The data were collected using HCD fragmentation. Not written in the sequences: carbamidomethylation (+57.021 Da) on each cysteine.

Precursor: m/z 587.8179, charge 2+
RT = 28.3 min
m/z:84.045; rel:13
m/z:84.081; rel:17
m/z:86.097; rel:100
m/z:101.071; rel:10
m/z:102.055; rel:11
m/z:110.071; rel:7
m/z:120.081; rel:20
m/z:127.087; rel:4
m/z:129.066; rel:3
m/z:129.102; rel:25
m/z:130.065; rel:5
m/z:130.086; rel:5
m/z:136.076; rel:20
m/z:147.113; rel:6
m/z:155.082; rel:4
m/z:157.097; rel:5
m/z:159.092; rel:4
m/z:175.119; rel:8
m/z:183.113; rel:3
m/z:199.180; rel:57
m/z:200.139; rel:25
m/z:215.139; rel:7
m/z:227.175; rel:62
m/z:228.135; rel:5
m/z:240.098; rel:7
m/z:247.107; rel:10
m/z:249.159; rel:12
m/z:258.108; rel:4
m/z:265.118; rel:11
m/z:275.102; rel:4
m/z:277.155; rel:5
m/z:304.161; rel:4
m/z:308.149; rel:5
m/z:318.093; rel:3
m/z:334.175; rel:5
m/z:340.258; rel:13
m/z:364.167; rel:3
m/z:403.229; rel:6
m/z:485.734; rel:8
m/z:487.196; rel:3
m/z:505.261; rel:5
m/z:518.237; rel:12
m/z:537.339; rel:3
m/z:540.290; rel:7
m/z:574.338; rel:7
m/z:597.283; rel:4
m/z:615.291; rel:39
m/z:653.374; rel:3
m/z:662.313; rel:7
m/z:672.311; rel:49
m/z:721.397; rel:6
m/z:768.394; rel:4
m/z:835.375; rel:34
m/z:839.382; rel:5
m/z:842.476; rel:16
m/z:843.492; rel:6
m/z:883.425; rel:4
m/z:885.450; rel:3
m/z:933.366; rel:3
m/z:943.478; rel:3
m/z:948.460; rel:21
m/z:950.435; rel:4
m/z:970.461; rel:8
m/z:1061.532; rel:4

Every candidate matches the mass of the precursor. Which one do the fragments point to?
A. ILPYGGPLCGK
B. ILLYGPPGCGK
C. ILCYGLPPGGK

Final answer: B, ILLYGPPGCGK. b and y ions matched in the spectrum: 5 for A, 10 for B and 5 for C.

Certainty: almost certain, 99%
Ion assignments:
84.08: imm. K-NH3
86.10: imm. L/I
127.09: int. GP-CO
129.10: y1-H2O
130.09: y1-NH3
136.08: imm. Y
147.11: y1
155.08: int. GP
199.18: a2
227.18: b2
249.16: int. LY-CO
277.16: int. LY
308.15: y6++
334.18: int. LYG
340.26: b3
364.17: y3
518.24: y5
615.29: y6
672.31: y7
835.38: y8
948.46: y9